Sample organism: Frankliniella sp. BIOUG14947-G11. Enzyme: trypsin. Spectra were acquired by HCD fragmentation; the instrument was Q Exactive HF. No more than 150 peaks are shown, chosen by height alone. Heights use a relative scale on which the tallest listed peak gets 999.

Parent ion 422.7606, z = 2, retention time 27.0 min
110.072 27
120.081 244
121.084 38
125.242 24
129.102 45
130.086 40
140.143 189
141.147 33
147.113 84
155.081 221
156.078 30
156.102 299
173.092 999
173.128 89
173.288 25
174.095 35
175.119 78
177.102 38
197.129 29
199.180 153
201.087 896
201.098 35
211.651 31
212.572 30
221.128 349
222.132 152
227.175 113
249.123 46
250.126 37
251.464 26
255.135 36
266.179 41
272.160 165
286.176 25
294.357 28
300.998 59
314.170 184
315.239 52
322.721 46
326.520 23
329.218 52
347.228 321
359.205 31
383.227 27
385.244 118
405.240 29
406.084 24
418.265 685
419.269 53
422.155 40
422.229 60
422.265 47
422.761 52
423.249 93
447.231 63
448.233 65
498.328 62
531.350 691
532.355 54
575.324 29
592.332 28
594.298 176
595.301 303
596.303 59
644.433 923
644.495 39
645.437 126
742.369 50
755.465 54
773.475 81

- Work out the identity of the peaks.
    147.113 y1
  347.228 y2
  418.265 y3
  531.350 y4
  266.179 y4^2+
  644.433 y5
  322.721 y5^2+
  773.475 y6
  201.087 b2
  314.170 b3
  129.102 y1-H2O
  130.086 y1-NH3
  329.218 y2-H2O
  755.465 y6-H2O
  173.092 a2
  286.176 a3
  422.761 precursor^2+
  199.180 int LL-CO
  227.175 int LL
  272.160 int AK(lac)
  385.244 int LAK(lac)
  498.328 int LLAK(lac)
  174.095 a2 isotope
  419.269 y3 isotope
  532.355 y4 isotope
  645.437 y5 isotope

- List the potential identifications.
  AELLAK(lac)K (very likely, 90%)